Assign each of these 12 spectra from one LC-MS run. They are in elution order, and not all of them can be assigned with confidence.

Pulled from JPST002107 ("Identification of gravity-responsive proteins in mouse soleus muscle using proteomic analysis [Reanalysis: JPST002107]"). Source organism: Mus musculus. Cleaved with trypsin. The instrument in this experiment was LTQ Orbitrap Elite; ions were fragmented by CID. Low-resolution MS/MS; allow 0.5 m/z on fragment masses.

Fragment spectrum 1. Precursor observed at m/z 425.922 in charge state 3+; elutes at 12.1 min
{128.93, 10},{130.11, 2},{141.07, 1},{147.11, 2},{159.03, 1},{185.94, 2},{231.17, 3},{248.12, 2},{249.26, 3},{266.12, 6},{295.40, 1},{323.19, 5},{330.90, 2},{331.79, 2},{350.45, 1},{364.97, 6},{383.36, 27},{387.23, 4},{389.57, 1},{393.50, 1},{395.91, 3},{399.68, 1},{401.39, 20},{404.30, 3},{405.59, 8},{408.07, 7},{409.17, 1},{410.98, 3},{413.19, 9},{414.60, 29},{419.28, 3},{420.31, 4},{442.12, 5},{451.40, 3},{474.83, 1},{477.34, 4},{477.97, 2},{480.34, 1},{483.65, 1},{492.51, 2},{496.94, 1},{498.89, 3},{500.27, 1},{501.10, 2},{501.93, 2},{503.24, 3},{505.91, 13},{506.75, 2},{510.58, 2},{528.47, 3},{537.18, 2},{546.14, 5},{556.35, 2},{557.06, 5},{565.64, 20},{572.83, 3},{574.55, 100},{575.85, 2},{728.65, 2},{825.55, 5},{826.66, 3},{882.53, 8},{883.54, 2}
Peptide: KHK[+57.0215]PPKVQEK, 65%
Peak annotations:
y3 404.30
y4 503.24
y6^2 364.97
y7 825.55
y7^2 413.19
y8^2 505.91
y9^2 574.55
y9^3 383.36
b2 266.12
b3 451.40
b5^2 323.19
b8^2 501.10
b2-NH3 249.26
b9^2 or y9-H2O^2 565.64

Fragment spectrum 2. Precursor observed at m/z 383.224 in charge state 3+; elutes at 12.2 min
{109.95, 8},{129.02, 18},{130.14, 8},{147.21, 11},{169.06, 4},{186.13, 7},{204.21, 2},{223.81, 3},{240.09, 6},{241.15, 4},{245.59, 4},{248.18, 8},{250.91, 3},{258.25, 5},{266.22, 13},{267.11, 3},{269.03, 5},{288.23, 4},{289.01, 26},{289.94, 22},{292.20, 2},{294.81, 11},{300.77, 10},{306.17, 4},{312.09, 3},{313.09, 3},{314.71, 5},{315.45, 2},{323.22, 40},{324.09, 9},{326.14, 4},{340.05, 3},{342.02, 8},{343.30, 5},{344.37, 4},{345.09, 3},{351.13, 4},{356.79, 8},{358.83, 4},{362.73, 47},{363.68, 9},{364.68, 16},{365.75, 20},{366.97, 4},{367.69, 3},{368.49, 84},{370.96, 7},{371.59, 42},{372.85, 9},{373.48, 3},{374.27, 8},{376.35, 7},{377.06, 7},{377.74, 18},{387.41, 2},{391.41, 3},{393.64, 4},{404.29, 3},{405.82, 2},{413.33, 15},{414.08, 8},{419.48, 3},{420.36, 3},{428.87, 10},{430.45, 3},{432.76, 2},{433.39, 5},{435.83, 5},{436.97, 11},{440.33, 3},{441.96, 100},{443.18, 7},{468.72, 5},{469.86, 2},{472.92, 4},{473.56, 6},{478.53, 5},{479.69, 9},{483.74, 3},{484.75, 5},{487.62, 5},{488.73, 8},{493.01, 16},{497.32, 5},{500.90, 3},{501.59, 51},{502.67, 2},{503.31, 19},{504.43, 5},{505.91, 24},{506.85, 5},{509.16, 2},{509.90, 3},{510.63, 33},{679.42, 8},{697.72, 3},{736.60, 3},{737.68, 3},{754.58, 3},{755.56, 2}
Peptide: unassigned

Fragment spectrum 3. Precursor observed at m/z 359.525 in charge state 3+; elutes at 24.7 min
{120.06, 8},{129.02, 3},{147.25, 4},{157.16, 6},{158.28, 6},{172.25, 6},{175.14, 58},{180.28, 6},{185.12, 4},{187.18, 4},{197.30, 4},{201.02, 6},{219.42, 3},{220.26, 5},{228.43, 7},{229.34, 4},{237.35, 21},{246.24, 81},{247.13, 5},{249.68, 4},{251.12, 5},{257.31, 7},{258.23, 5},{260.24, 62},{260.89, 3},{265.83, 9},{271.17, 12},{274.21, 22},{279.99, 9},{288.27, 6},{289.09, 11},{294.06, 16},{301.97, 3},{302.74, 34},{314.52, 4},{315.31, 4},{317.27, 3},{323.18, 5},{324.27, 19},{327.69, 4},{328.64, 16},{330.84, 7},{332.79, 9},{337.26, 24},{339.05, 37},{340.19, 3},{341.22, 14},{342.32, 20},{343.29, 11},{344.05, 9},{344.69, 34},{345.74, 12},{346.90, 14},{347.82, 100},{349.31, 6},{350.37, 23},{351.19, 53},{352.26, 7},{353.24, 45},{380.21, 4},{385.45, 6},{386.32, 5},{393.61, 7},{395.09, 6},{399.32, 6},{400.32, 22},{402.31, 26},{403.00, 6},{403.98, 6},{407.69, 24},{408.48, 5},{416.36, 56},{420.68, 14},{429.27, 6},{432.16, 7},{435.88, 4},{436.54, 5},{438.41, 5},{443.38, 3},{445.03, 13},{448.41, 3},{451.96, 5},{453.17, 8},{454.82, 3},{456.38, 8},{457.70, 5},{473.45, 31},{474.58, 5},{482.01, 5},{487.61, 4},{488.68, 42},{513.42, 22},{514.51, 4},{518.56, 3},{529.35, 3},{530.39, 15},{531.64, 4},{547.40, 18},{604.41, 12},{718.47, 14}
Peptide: [+57.0215]-GREFGNLAR, 80%
Peak annotations:
y1 175.14
y2 246.24
y4 473.45
y4^2 237.35
y5 530.39
y6^2 339.05
b2 271.17
b3 400.32
b4 547.40
b4^2 274.21
b5 604.41
b5^2 302.74
b6 718.47
b7^2 416.36
y3-NH3 342.32
y5-NH3 513.42
y4 iso1 474.58
y5-NH3 iso1 514.51

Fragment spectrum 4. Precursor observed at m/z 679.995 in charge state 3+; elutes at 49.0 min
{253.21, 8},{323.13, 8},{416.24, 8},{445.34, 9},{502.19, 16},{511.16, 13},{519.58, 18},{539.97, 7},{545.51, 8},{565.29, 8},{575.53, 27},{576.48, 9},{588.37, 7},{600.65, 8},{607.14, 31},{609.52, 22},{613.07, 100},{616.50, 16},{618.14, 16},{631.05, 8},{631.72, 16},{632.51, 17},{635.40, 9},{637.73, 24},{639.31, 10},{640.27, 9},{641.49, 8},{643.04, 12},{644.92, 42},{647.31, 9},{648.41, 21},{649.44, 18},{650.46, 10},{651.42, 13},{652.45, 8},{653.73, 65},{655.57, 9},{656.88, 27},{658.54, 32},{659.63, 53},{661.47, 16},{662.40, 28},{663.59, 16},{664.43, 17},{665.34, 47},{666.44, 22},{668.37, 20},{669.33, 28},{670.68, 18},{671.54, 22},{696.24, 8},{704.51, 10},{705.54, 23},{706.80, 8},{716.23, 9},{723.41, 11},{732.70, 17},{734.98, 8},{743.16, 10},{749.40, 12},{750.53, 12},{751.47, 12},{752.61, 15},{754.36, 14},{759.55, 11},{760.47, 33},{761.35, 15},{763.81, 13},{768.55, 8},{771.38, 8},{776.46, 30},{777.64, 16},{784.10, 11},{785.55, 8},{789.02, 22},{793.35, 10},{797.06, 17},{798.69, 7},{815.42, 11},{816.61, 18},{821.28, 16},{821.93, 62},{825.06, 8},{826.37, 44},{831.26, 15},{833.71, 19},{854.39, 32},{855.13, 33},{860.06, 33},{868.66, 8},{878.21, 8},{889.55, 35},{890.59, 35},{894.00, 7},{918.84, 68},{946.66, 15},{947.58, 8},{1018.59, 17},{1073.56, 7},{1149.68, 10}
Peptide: AMKD[+57.0215]EEKMELQEMQLK, 20% or AMKDEE[+57.0215]KMELQEMQLK, 15% or AMK[+57.0215]DEEKMELQEMQLK, 15% or AMKDE[+57.0215]EKMELQEMQLK, 15%
The peaks do not settle the modification site.
Peak annotations, assuming the first:
y5 648.41
y6 776.46
y8 1018.59
y10^2 639.31
y12^2 768.55
y13^2 854.39
y14^2 918.84
y14^3 613.07
b12^2 760.47
b15^2 946.66
b7^2 or y7^2 445.34
y9^2 or b9^2 575.53
y7 or b7 889.55
y9 or b9 1149.68
y6 iso1 777.64

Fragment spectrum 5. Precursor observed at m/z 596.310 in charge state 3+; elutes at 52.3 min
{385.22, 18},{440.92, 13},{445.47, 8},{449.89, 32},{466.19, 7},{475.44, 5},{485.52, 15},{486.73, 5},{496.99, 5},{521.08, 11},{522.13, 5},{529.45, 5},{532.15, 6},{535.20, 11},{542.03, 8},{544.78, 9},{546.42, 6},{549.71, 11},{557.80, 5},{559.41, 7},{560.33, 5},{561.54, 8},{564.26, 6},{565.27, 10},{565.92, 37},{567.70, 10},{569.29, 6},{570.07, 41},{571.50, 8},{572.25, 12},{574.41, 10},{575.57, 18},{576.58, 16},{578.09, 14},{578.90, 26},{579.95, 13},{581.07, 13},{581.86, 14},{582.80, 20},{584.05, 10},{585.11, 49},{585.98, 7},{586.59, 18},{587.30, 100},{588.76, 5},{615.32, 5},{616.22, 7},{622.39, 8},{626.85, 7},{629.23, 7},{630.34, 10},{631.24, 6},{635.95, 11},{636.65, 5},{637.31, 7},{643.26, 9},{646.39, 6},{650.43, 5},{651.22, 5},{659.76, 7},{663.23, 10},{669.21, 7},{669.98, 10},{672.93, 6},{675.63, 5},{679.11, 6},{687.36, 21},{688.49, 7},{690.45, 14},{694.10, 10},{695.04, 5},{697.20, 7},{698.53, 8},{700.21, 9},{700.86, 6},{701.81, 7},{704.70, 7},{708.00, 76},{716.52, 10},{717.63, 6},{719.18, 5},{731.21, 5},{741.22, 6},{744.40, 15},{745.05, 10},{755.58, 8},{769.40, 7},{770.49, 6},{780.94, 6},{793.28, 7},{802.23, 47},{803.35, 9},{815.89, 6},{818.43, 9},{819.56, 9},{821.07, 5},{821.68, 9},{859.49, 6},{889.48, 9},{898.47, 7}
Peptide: [+57.0215]-IERELAEAQDDSILK, 60% or IE[+57.0215]RELAEAQDDSILK, 5%
The peaks do not settle the modification site.
Peak annotations, assuming the first:
y5 575.57
y6 690.45
y7 818.43
y8 889.48
y8^2 445.47
y13^2 744.40
b4 585.11
b5 698.53
b6 769.40
b7 898.47
b7^2 449.89
b8^2 485.52
b12^2 708.00
b4 iso1 585.98

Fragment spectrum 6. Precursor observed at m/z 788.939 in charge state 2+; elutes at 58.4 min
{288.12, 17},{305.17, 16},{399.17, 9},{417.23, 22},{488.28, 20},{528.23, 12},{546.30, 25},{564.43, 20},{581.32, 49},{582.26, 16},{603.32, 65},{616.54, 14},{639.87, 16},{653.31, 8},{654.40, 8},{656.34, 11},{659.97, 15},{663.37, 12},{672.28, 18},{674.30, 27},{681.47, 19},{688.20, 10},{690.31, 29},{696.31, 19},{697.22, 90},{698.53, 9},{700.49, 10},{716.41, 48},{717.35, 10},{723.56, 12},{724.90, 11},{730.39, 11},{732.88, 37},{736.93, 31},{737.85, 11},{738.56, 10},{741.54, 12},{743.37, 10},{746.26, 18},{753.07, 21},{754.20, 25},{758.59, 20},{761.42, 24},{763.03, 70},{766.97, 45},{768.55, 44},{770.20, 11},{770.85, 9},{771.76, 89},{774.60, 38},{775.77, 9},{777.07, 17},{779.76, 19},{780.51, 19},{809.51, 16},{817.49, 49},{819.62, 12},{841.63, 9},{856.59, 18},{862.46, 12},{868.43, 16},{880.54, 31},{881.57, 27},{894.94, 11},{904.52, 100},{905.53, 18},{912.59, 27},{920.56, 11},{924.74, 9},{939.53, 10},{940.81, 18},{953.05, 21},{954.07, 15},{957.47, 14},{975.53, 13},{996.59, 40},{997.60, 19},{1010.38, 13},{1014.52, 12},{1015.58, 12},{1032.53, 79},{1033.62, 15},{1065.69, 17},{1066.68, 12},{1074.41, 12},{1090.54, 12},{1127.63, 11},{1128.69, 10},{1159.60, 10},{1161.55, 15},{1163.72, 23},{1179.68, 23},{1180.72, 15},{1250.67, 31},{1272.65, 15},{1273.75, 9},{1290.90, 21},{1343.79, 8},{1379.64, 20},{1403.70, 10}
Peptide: IANVNK[+57.0215]ALDYIASK, 90%
Peak annotations:
y3 305.17
y5 581.32
y6 696.31
y7 809.51
y8 880.54
y9 1065.69
y10 1179.68
y11^2 639.87
y12^2 697.22
y13^2 732.88
b7 768.55
b9 996.59
b10 1159.60
b11 1272.65
b12 1343.79
y8-H2O 862.46
y5 iso1 582.26
b9 iso1 997.60
y9 iso1 1066.68
y10 iso1 1180.72
b11 iso1 1273.75

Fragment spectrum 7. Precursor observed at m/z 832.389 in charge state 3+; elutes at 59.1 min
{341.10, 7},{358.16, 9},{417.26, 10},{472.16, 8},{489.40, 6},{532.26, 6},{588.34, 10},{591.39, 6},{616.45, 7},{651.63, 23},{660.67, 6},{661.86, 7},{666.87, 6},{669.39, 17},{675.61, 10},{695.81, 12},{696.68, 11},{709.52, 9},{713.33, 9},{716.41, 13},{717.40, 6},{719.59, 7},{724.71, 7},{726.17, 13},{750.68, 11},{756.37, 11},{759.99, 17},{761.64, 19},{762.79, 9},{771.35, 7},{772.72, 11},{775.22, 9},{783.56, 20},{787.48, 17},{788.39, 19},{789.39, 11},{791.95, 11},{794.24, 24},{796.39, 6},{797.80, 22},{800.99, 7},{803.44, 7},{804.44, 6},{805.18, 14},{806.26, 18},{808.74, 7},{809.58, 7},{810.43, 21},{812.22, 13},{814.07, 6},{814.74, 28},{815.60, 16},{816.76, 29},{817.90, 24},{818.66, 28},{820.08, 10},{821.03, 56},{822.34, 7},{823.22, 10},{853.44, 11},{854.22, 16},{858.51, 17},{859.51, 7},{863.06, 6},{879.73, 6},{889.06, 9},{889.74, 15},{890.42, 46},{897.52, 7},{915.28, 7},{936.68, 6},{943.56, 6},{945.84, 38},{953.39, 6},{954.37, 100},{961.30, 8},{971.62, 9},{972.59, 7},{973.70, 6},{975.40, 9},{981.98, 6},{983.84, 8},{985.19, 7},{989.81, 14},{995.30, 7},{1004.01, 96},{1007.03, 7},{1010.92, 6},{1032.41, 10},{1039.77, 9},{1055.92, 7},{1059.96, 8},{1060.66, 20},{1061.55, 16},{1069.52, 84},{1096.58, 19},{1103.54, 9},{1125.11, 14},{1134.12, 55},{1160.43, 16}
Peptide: NNEMVQFN[+0.9840]TDRISLYHDNAGR, 40% or NNEMVQFNTDR[+0.9840]ISLYHDNAGR, 30%
The peaks do not settle the modification site.
Peak annotations, assuming the first:
y4 417.26
y5 532.26
y6 669.39
y9 1032.41
y11^2 651.63
y15^2 890.42
y16^2 954.37
y17^2 1004.01
y18^2 1069.52
y19^2 1134.12
b3 358.16
b5 588.34
b6 716.41
b3-NH3 341.10
b4-NH3 472.16
b6 iso1 717.40

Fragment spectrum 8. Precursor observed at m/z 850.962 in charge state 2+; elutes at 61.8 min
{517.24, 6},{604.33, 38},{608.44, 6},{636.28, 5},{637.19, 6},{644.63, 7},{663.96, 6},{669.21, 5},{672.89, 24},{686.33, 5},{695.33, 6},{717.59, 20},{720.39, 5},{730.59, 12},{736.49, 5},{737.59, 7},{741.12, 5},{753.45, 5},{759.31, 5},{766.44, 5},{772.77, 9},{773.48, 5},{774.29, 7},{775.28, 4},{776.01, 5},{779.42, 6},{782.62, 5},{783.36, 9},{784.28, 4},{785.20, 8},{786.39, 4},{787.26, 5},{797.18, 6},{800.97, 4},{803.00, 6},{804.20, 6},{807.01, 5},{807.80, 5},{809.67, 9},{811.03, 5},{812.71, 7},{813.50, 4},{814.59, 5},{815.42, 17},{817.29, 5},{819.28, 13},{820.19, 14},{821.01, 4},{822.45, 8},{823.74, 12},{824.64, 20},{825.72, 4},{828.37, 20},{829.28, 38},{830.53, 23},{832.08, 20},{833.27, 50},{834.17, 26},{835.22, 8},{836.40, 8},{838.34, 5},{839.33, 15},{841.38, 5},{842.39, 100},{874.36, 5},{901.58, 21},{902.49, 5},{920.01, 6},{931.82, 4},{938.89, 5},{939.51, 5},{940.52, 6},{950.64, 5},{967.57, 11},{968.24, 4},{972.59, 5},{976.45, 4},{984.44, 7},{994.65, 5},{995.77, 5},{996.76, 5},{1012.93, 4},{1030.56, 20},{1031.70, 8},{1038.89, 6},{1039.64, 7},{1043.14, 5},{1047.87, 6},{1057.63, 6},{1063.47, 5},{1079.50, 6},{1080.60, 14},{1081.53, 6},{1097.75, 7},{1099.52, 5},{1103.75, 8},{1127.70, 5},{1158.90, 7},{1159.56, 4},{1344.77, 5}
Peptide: QLDEK[+57.0215]EALISQLTR, 60% or QLDE[+57.0215]KEALISQLTR, 10%
The peaks do not settle the modification site.
Peak annotations, assuming the first:
y4 517.24
y5 604.33
y6 717.59
y7 830.53
y8 901.58
y9 1030.56
y11 1344.77
y11^2 672.89
y12^2 730.59
b8 984.44
b6-NH3 783.36
b8-NH3 967.57
b9-NH3 1080.60
prec-H2O^2 842.39
b6-NH3 iso1 784.28
y8 iso1 902.49
y9 iso1 1031.70
b9-NH3 iso1 1081.53

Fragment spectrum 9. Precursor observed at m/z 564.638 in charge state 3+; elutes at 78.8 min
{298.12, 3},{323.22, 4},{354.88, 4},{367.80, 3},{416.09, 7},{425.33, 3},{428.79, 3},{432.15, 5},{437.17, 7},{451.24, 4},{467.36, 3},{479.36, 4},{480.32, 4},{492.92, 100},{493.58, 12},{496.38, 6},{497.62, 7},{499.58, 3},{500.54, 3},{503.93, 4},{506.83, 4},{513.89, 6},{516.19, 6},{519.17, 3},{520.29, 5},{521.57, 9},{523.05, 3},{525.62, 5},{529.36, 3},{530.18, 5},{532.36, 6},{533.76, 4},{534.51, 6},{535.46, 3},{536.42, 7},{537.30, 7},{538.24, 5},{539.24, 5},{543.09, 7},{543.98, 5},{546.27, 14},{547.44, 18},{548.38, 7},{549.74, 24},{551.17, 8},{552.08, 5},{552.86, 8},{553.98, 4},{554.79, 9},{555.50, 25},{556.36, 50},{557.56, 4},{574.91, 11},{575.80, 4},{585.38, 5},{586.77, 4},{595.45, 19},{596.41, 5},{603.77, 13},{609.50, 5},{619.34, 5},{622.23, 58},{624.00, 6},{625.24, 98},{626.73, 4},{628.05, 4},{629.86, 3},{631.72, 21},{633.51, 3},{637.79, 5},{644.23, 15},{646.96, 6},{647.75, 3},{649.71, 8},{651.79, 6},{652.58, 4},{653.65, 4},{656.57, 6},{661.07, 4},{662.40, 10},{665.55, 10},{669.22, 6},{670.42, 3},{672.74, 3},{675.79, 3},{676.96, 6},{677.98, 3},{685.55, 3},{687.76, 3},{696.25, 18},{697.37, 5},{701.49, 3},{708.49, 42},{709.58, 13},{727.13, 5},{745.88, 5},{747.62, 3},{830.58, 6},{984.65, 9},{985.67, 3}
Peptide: unknown

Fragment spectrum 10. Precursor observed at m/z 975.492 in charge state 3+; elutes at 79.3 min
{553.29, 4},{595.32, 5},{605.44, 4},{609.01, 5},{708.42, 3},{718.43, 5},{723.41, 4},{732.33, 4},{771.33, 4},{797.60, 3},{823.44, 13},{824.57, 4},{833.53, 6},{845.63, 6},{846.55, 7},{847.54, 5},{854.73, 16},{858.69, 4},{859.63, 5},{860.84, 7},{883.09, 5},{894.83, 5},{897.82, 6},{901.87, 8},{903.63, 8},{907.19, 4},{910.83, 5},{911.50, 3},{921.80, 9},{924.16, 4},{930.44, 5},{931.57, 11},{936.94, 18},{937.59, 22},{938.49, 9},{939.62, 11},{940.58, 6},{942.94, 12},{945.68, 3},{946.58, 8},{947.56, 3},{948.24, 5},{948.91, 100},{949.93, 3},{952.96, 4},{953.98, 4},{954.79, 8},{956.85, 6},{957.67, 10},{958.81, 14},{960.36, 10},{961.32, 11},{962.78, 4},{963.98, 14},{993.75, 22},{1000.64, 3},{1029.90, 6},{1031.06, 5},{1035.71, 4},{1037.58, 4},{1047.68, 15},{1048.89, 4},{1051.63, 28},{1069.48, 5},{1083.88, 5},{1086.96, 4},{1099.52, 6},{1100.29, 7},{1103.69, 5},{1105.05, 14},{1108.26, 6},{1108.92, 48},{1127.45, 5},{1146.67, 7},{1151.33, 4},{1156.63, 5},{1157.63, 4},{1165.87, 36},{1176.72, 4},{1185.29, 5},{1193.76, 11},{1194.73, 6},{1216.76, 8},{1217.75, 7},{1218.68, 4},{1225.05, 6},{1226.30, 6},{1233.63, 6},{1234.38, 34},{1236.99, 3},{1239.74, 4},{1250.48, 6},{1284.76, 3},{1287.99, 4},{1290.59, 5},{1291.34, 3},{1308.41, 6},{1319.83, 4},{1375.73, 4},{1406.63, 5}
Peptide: DTQLHLDDALRGQ[+0.9840]EDLKEQLAMVER, 50% or DTQLHLDDALRGQEDLKEQ[+0.9840]LAMVER, 25%
The peaks do not settle the modification site.
Peak annotations, assuming the first:
y5 605.44
y6 718.43
y9 1103.69
y10 1216.76
y15^2 901.87
y16^2 958.81
y18^2 1051.63
y19^2 1108.92
y20^2 1165.87
y21^2 1234.38
b5 595.32
b6 708.42
b7 823.44
b15^2 or y22-H2O^3 854.73
b7 iso1 824.57
y10 iso1 1217.75

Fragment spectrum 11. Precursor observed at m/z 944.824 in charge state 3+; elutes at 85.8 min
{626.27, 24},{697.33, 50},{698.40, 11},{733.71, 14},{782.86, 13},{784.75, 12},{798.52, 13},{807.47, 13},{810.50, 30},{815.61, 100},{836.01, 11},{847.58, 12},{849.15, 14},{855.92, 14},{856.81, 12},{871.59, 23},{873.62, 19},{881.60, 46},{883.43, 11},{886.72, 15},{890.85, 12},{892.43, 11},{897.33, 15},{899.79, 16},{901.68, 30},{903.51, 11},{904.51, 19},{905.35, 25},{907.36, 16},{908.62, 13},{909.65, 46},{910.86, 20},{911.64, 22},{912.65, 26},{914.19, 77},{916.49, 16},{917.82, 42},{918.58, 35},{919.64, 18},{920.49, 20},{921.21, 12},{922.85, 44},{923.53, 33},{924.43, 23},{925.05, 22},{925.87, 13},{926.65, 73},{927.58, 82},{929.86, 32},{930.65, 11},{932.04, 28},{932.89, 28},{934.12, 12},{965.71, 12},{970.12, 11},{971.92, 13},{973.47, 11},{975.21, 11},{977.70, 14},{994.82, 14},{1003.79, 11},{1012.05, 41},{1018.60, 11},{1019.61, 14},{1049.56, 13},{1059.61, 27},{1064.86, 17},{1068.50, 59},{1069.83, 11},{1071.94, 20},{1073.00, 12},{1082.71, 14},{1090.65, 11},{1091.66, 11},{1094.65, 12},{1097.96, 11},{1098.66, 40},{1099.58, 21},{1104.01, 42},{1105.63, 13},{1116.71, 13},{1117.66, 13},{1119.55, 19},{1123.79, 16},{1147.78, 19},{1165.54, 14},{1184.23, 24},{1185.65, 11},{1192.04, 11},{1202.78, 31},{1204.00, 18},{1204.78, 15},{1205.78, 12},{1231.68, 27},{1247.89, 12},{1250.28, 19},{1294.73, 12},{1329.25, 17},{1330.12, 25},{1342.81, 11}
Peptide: SPK[+58.0055]PVVAAISGSC[+57.0215]LGGGLELAIAC[+57.0215]QYR, 35%
Peak annotations:
y4 626.27
y5 697.33
y6 810.50
y7 881.60
y24^2 1231.68
b21^2 1012.05
b22^2 1068.50
b23^2 1104.01
b24^2 1184.23
y5 iso1 698.40

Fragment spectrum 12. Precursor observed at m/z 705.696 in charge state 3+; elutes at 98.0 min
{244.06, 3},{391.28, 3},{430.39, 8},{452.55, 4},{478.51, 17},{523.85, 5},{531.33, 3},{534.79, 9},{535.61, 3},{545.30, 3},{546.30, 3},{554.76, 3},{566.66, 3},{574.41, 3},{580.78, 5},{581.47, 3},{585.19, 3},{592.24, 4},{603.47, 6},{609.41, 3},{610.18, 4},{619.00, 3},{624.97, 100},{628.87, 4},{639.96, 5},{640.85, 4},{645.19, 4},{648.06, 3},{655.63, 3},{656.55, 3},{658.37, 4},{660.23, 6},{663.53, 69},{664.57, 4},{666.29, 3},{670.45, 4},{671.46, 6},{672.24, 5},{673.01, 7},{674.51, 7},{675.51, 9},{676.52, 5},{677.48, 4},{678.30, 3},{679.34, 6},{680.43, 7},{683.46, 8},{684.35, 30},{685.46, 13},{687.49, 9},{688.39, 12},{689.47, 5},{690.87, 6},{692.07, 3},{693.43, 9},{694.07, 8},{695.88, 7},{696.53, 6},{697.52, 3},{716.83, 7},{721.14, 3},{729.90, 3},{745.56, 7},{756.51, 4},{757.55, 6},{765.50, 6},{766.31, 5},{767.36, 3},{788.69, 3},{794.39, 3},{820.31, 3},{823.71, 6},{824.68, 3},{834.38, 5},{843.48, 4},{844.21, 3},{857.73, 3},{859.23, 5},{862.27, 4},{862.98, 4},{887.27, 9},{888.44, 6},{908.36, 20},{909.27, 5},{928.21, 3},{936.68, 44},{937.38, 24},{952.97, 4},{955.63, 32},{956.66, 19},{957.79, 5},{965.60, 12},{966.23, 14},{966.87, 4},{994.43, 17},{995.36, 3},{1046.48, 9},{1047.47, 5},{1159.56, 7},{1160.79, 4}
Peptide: unidentified